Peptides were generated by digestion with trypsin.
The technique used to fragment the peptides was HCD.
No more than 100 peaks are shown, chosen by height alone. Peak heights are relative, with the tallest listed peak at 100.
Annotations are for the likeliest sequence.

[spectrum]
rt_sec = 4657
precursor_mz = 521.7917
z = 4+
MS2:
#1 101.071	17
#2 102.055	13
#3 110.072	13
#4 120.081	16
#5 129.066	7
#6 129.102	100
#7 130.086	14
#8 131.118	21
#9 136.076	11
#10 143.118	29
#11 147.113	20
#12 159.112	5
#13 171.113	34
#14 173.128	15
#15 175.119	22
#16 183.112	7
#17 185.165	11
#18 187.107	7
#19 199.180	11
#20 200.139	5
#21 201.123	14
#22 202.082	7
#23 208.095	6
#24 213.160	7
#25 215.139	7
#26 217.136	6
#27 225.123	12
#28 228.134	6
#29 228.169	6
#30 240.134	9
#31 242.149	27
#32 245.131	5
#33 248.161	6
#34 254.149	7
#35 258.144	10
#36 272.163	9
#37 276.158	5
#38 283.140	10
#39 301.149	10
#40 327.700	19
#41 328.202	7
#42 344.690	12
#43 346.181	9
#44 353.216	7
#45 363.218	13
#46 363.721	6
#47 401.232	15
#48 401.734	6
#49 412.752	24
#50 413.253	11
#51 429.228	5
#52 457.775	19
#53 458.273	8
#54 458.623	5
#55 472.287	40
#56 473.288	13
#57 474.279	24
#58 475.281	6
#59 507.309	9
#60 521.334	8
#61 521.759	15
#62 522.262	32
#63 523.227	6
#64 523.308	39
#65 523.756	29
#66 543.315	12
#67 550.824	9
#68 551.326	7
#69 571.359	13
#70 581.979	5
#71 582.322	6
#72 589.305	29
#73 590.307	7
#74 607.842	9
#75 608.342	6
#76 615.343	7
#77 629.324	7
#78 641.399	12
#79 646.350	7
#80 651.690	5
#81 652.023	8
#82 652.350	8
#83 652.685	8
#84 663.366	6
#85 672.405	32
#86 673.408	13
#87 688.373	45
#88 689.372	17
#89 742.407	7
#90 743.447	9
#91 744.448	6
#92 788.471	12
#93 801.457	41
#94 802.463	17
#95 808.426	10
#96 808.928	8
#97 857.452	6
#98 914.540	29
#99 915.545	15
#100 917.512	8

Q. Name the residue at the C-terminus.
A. That is arginine (R).

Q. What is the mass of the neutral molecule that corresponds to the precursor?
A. 2083.138 Da; that is (m/z − 1.00728) times 4.

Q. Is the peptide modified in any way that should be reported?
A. No modification to report.

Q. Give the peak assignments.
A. Imm-Q 101.07; y1 175.12; b2-NH3 225.12; b2 242.15; internal-NSV-H2O 283.14; internal-NSV 301.15; y6^2 344.69; y3 346.18; y7^2 401.23; y7^2 isotope 401.73; y8^2 457.78; y8^2 isotope 458.27; y4 474.28; y4 isotope 475.28; y9^2 507.31; y10^2 550.82; y10^2 isotope 551.33; y16^3 581.98; y5 589.31; y5 isotope 590.31; y11^2 607.84; y11^2 isotope 608.34; y12-NH3^2 663.37; y6 688.37; y6 isotope 689.37; b7 742.41; y7 801.46; y7 isotope 802.46; y15^2 808.43; y15^2 isotope 808.93; y8 914.54; y8 isotope 915.55

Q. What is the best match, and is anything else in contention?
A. IQVKDSAQNSVIIVDKNGR, almost certain, 99%

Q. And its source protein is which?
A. Transferrin receptor protein 1 (TFRC, P02786), residues 190 to 208.

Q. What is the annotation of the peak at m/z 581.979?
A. The signal at m/z 581.979 corresponds to y16^3, namely the last 16 residues (KDSAQNSVIIVDKNGR), charge 3+.

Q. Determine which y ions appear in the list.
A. y1, y3, y4, y5, y6, y7, y8, y9, y10, y11, y15 and y16.

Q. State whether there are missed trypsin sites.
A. Missed cleavage count: 2; located after K4 and K16.